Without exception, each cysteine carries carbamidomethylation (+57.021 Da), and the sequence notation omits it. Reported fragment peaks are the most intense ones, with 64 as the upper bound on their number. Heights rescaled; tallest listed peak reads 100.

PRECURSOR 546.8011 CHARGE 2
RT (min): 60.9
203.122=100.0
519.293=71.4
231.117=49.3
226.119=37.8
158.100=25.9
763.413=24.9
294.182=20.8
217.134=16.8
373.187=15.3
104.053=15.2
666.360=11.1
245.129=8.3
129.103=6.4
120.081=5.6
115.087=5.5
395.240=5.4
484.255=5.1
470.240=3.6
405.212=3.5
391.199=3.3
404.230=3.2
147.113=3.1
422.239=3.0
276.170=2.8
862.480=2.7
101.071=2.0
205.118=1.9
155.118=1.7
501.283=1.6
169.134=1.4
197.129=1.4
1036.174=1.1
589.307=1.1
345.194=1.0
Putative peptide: MVVPFPQFK, very strong, 99%
Formula: C54H81N11O11S | Theoretical neutral mass: 1091.5838 Da | Error: +3.5 ppm | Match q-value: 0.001 | Protein match: ABC transporter substrate-binding protein (HMPREF9195_00521, A0AA87NSU5) | Location: 297-305 | Neutral mass: 1091.588 Da | Peptide ends: one end was not made by the enzyme
Fragment ions: 101.071 is Q immonium, 104.053 is M immonium, 120.081 is F immonium, 129.103 is y(1)-H2O, 147.113 is y(1), 169.134 is internal VP-CO, 197.129 is internal VP, 203.122 is a(2), 217.134 is internal PF-CO, 226.119 is internal PQ, 231.117 is b(2), 245.129 is internal PF, 276.170 is y(2)-H2O, 294.182 is y(2), 373.187 is internal FPQ, 404.230 is y(3)-H2O, 405.212 is y(3)-NH3, 422.239 is y(3), 470.240 is internal PFPQ, 501.283 is y(4)-H2O, 519.293 is y(4), 666.360 is y(5), 763.413 is y(6), 862.480 is y(7)

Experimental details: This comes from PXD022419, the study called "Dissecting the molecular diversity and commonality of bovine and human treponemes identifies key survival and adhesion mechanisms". Conditions of this sample: material: cell pellet. Digest: trypsin. Tandem mass spectra were obtained on Q Exactive.